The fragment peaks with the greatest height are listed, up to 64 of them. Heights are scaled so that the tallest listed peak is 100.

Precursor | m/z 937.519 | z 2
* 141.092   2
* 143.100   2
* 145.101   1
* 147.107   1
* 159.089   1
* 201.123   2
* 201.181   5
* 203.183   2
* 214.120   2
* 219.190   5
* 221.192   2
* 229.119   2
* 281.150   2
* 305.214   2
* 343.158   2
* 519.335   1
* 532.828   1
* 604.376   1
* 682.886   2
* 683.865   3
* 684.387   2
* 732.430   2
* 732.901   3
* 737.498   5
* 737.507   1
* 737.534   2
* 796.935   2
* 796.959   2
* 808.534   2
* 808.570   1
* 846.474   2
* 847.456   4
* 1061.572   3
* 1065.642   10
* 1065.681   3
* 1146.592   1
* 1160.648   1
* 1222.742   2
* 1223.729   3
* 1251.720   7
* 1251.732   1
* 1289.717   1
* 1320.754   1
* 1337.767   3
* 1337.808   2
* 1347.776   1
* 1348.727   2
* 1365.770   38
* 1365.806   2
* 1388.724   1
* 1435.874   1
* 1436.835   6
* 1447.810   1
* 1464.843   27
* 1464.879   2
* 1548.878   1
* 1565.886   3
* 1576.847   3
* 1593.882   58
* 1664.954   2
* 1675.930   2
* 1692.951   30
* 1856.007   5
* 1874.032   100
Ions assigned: y2 +VY = 281.150; b1 +(itraq8)-K(itraq8) = 737.507; b4 +AEQ = 1065.642; b5 +W = 1251.732; b6 +N = 1365.770; b7 +V = 1464.843; b8 +E = 1593.882; b9 +V = 1692.951; b6-18 = 1347.776; b7-17 = 1447.810; b8-17 = 1576.847; b9-17 = 1675.930; a5 = 1223.729; a8 = 1565.886; a9 = 1664.954; precursor = 1874.032; int VE-28 = 201.123; int NV = 214.120; int VE = 229.119; int NVE = 343.158; Imm-W = 159.089; tag ion = 305.214
Putative peptide: (itraq8)-K(itraq8)AEQWNVEVY
Confidence: 99%
Other contenders: none
Mods: an iTRAQ 8-plex tag on the N-terminus and an iTRAQ 8-plex tag on K1
Chemical formula: C72[13C]14H132N20[15N]2O24
Calculated mass: 1873.0195 Da
Intensity explained: 75%
Cleavages seen: 7 of 9
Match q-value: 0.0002

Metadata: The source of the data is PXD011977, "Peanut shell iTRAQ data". The sample material stems from Arachis hypogaea. Sample conditions: run type: fraction series; material: shell; extract: high-pH reversed-phase peptide fraction; itraq channels: mixed treatment conditions. Protein cleavage by trypsin. MS/MS acquired on TripleTOF 5600.